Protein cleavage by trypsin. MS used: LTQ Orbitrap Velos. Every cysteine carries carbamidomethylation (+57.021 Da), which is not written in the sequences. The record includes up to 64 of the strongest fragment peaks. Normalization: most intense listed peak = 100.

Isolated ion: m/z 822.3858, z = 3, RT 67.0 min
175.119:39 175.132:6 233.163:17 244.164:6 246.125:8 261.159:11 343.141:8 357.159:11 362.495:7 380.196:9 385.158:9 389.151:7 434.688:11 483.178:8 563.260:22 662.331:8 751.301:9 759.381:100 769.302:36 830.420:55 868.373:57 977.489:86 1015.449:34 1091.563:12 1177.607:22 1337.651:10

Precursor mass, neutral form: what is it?
(m/z − 1.00728) × 3 = 2464.136 Da.

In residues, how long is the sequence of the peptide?
Its length is 21 residues.

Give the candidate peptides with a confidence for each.
NCHAGTQVFLCSLFAPVCLDR
Confidence in the match: very high

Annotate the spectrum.
y(1)	175.119
int FL-CO	233.163
int FL	261.159
int PVC	357.159
y(6)^2	380.196
b(7)^2	385.158
int CLD	389.151
b(8)^2	434.688
b(4)	483.178
y(4)	563.260
y(5)	662.331
b(7)-H2O	751.301
y(6)	759.381
b(7)	769.302
y(7)	830.420
b(8)	868.373
y(8)	977.489
b(9)	1015.449
y(10)	1177.607
y(11)	1337.651

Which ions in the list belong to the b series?
b4, b7, b8 and b9.